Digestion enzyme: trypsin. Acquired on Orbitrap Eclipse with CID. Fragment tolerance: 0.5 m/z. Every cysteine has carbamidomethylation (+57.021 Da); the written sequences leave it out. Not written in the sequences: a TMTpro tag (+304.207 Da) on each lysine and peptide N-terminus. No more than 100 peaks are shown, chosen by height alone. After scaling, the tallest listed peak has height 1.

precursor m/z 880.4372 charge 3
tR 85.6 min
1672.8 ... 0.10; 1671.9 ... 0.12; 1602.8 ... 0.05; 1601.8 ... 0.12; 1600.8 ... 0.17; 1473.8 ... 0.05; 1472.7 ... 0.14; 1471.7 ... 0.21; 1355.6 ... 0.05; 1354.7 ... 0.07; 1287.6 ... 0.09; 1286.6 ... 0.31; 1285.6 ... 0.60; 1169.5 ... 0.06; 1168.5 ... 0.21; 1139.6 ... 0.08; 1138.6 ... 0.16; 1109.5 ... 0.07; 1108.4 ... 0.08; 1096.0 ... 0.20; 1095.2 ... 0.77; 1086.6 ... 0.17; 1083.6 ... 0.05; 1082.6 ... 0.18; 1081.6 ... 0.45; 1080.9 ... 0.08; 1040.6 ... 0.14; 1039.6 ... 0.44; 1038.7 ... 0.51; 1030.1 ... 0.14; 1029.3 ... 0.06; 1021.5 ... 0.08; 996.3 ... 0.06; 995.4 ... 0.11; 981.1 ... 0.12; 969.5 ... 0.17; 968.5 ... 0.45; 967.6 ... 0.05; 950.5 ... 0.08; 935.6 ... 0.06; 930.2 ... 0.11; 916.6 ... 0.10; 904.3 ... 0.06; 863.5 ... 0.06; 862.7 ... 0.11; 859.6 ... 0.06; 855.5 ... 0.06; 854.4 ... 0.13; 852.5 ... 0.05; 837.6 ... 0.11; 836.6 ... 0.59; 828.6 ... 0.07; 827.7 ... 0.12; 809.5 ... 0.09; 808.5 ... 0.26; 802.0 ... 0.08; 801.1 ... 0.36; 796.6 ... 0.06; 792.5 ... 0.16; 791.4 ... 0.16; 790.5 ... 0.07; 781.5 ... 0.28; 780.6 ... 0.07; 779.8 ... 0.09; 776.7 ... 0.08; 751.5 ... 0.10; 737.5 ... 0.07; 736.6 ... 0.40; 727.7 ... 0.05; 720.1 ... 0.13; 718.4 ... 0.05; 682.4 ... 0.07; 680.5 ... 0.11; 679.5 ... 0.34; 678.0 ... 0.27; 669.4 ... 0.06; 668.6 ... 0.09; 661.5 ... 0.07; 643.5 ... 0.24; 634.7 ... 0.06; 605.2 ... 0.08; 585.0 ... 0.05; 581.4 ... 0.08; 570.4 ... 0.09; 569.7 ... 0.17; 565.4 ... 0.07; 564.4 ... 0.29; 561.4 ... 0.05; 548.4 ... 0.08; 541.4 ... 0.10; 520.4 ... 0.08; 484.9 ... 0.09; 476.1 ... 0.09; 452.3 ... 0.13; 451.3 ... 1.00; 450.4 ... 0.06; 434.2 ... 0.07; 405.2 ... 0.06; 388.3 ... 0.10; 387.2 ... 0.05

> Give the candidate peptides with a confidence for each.
EFSGENLGFWEACEDLK [near certain]

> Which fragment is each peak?
b1	434.2
y1	451.3
y1 iso1	452.3
y5++ or b6++	484.9
y6++	520.4
b7++	541.4
y2	564.4
y2 iso1	565.4
b8++	569.7
b2	581.4
b9++	643.5
y3-H2O	661.5
y8++	678.0
y3	679.5
y3 iso1	680.5
b10++	736.6
y9++	751.5
y10++	779.8
y4-H2O	790.5
b11++	801.1
y4	808.5
y4 iso1	809.5
y11++ or b12++	836.6
b5	854.4
b5 iso1	855.5
b13++	916.6
b6-H2O or y5-H2O	950.5
y5	968.5
y5 iso1	969.5
b14++	981.1
y15++	1030.1
b15++	1038.7
y6	1039.6
y6 iso1	1040.6
b7	1081.6
b7 iso1	1082.6
b16++	1095.2
b8	1138.6
b8 iso1	1139.6
y7	1168.5
y7 iso1	1169.5
b9	1285.6
b9 iso1	1286.6
y8	1354.7
y8 iso1	1355.6
b10	1471.7
b10 iso1	1472.7
b11	1600.8
b11 iso1	1601.8
y11 or b12	1671.9

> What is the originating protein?
Regulator of G-protein signaling 9 (RGS9, O75916), residues 323 to 339.